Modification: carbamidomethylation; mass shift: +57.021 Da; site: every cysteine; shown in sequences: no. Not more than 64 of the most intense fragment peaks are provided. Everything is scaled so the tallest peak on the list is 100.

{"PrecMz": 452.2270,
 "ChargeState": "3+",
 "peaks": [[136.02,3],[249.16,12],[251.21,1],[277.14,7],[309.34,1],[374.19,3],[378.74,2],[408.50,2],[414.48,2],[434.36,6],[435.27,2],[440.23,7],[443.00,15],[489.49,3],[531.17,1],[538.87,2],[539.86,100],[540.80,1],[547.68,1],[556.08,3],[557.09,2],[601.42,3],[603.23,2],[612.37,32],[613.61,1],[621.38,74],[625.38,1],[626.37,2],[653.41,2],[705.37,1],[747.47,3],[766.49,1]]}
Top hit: IYTNMDKDVQK, probability 99%
Mods: none; Elemental formula: C58H95N15O20S; Calculated mass: 1353.6599 Da; Mass error: -0.5 ppm; Matched intensity: 78%; Bonds covered: 3 of 10; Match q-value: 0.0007; From protein: Penicillin binding protein 2 (pbpB, A0A0H3KCS5); Location: 331-341
Fragment ions: y9^2 at 539.86 | y10^2 at 621.38 | y10-H2O^2 at 612.37 | a2 at 249.16 | b2 at 277.14 | y3 at 374.19 | Imm-Y at 136.02

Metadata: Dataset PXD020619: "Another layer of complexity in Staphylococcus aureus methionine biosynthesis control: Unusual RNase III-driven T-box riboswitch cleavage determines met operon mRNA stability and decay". organism=Staphylococcus aureus subsp. aureus str. Newman. Experimental condition: strain: Newman; material: cells; medium: chemically defined medium without methionine; treatment: methionine addition after methionine deprivation; dose: 10 mM methionine. The digestion used trypsin. Fragment tolerance: 0.5 m/z.